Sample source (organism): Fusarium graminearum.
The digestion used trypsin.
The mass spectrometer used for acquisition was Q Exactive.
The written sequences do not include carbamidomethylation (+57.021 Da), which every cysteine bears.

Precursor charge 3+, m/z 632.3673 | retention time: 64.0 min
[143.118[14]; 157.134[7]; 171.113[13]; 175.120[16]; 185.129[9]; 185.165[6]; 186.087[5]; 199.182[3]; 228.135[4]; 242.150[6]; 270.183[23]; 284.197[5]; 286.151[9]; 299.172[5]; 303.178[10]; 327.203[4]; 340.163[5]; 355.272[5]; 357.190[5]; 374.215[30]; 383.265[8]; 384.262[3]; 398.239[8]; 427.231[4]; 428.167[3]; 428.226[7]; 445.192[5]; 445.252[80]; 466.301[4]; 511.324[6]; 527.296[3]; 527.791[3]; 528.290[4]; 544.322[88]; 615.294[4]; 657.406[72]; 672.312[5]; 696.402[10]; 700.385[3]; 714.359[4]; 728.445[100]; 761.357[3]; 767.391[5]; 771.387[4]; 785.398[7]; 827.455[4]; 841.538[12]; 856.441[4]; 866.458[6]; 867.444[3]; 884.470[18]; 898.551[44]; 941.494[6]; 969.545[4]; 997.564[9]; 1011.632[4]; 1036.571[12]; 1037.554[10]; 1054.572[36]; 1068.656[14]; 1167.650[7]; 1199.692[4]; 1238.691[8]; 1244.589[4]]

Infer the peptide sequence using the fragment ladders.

The precursor, m/z 632.3673 with charge state 3+, has neutral mass 1894.080 Da.

y ions in order from the C-terminus, measured from water plus a proton (19.018):
y1 175.120: +156.102 = R
y2 303.178: +128.058 = Q
y3 374.215: +71.037 = A
y4 445.252: +71.037 = A
y5 544.322: +99.070 = V
y6 657.406: +113.084 = L/I
y7 728.445: +71.039 = A
y8 841.538: +113.093 = L/I
y9 898.551: +57.013 = G
y10 1011.632: +113.081 = L/I
y11 1068.656: +57.024 = G
y12 1199.692: +131.036 = M
The last y ion falls 695.40 short of MH+, which corresponds to a gap, not read here

Take a proton (1.007) as the start and read the b series from the N-terminus:
b2 171.113: +170.106 = a gap consistent with A + V, or G + L/I
b3 270.183: +99.070 = V
b4 383.265: +113.082 = L/I
b? 511.324: +128.059 = a gap consistent with Q, or A + G
b? 696.402: +185.078 = a gap consistent with A + N, or G + Q
b? 827.455: +131.053 = M
b? 884.470: +57.015 = G
b? 997.564: +113.094 = L/I
b? 1054.572: +57.008 = G
b? 1167.650: +113.078 = L/I
b? 1238.691: +71.041 = A

Sequence with mass gaps: [gap 170.106]VL[gap 128.059][gap 185.078]MGLGLALVAAQR. L is written for L/I.

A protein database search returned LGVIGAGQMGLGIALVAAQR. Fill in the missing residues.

170.106 = LG (calculated 170.106)
128.059 = GA (calculated 128.059)
185.078 = GQ (calculated 185.080)
Calculated mass 1894.082 Da; observed 1894.080 Da.

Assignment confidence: firm, 99%
Interpreted peaks:
a2 143.118
int(IA-CO) 157.134
b2 171.113
y1 175.120
int(IA) 185.129
int(GQ) 186.087
int(GLG) 228.135
int(IGA) 242.150
b3 270.183
int(LGI) 284.197
y2-NH3 286.151
int(IGAG) 299.172
y2 303.178
int(GVIG) 327.203
a4 355.272
y3-NH3 357.190
y3 374.215
b4 383.265
y4-NH3 428.226
y4 445.252
b6 511.324
y5-NH3 527.296
y5 544.322
y6 657.406
b8 696.402
y7 728.445
b9 827.455
y8 841.538
b10-H2O 866.458
b10-NH3 867.444
b10 884.470
y9 898.551
b11 997.564
y10 1011.632
b12-H2O 1036.571
b12-NH3 1037.554
b12 1054.572
y11 1068.656
b13 1167.650
y12 1199.692
b14 1238.691